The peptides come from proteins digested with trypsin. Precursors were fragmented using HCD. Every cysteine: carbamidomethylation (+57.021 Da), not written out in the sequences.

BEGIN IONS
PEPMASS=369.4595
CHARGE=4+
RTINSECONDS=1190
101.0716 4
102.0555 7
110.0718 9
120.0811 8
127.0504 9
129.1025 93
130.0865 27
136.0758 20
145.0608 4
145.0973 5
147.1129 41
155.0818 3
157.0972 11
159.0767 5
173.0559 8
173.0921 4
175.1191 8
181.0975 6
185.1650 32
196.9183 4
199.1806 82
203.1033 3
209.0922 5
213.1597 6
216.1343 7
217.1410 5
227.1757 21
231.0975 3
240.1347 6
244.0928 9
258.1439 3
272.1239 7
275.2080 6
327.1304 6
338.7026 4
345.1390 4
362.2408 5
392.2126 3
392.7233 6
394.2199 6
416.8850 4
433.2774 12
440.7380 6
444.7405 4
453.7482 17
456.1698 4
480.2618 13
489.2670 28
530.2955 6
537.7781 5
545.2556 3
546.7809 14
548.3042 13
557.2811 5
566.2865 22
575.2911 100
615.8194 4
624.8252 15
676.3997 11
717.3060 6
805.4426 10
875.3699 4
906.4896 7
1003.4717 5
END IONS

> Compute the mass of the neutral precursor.
The calculation (m/z − 1.00728) × 4 returns 1473.809 Da.

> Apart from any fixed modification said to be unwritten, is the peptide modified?
No modification to report.

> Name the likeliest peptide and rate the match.
IIVGDATEKDASKK [almost certain, 99%]

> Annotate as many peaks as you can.
- imm E, 102.0555
- y1-H2O, 129.1025
- y1-NH3, 130.0865
- GD-CO internal, 145.0608
- y4^3+, 145.0973
- y1, 147.1129
- AT-H2O internal, 155.0818
- VG internal, 157.0972
- AS internal, 159.0767
- GD internal, 173.0559
- AT internal, 173.0921
- IV-CO internal, 185.1650
- a2, 199.1806
- TE-CO internal, 203.1033
- IV internal, 213.1597
- SK internal, 216.1343
- y4^2+, 217.1410
- b2, 227.1757
- TE internal, 231.0975
- EK-H2O internal, 240.1347
- GDA internal, 244.0928
- EK internal, 258.1439
- VGD internal, 272.1239
- y2, 275.2080
- y6^2+, 338.7026
- GDAT internal, 345.1390
- y3, 362.2408
- y7-H2O^2+, 394.2199
- y12^3+, 416.8850
- y4, 433.2774
- y8-H2O^2+, 444.7405
- y8^2+, 453.7482
- y9-H2O^2+, 480.2618
- y9^2+, 489.2670
- y5-H2O, 530.2955
- y10-H2O^2+, 537.7781
- y10^2+, 546.7809
- y5, 548.3042
- y11-H2O^2+, 566.2865
- y11^2+, 575.2911
- y12-H2O^2+, 615.8194
- y12^2+, 624.8252
- y6, 676.3997
- y7, 805.4426
- y8, 906.4896